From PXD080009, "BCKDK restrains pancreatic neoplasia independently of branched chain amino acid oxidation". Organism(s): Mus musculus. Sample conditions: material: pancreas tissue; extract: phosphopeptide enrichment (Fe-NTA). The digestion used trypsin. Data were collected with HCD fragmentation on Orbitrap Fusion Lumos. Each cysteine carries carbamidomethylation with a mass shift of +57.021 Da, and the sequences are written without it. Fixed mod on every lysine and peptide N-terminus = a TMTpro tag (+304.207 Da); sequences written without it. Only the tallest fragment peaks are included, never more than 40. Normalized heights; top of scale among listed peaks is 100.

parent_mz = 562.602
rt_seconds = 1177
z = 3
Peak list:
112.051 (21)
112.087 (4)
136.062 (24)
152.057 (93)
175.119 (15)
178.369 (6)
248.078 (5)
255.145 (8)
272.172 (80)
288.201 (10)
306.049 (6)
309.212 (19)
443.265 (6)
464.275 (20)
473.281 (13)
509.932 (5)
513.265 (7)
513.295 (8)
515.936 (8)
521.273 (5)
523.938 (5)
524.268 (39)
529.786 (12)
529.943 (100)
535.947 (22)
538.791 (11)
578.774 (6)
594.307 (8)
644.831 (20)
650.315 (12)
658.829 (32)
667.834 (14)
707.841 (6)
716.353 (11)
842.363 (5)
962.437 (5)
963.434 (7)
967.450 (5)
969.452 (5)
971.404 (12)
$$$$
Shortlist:
1) RRES[Phospho]QDEEPR	0.99
Elemental formula: C58[13C]7H110N21[15N]2O27P; Cleavages seen: 4 of 9; Species: Mus musculus
Marked peaks: 175.119 = y1, 272.172 = y2, 309.212 = b2++, 578.774 = b6++, 255.145 = y2-NH3, 842.363 = y7-H3PO4, 971.404 = y8-H3PO4, 529.786 = b6-H3PO4++, 594.307 = b7-H3PO4++, 658.829 = b8-H3PO4++, 529.943 = precursor-H3PO4+++, 112.087 = immonium R-NH3